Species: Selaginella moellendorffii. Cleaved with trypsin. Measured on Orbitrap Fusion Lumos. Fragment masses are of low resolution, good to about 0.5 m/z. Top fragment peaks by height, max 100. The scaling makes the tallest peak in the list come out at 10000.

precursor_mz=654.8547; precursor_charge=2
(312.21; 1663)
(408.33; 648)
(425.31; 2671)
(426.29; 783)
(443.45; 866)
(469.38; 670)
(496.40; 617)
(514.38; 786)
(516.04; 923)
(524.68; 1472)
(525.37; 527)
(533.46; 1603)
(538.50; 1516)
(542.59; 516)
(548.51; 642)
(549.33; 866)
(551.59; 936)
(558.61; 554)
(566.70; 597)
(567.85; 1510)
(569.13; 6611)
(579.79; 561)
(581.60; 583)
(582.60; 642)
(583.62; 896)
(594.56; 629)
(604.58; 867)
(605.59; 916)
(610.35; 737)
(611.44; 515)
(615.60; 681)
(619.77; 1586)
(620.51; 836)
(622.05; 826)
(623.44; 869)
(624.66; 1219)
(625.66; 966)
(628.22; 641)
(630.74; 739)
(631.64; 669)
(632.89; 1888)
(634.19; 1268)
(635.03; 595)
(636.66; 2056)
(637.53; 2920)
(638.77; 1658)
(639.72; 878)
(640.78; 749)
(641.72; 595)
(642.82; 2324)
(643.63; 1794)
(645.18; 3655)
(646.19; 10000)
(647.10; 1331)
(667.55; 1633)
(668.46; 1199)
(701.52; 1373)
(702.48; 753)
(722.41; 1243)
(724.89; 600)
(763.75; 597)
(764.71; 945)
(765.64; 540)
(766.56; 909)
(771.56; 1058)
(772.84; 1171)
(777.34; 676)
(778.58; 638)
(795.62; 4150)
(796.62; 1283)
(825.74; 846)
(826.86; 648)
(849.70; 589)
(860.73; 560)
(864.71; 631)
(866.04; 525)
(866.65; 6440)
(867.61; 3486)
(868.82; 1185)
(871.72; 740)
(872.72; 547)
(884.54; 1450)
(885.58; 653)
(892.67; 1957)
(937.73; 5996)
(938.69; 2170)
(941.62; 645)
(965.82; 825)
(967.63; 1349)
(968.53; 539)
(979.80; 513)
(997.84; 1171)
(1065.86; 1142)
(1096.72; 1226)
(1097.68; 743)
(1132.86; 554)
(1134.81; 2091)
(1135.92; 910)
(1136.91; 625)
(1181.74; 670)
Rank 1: TAAQAAQELIHR - 99%
Modified residues: none
Monoisotopic mass: 1307.6946 Da
Mass error: +0.2 ppm
Share of listed intensity explained: 47%
Bond coverage: 11 of 11
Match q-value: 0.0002
Stretches of unproven order: none
Fragment ions: {"y2": 312.21, "y4": 538.50, "y5": 667.55, "y6": 795.62, "y7": 866.65, "y8": 937.73, "y9": 1065.86, "y9 2+": 533.46, "y10 2+": 569.13, "y11 2+": 604.58, "b5": 443.45, "b6": 514.38, "b8": 771.56, "b9": 884.54, "b10": 997.84, "b11": 1134.81, "y3-NH3": 408.33, "y7-NH3": 849.70, "b6-H2O": 496.40, "b10-H2O": 979.80, "y3 or b5-H2O": 425.31, "p-H2O 2+": 646.19, "y6 isotope": 796.62, "y7 isotope": 867.61, "b9 isotope": 885.58, "y8 isotope": 938.69, "b11 isotope": 1135.92}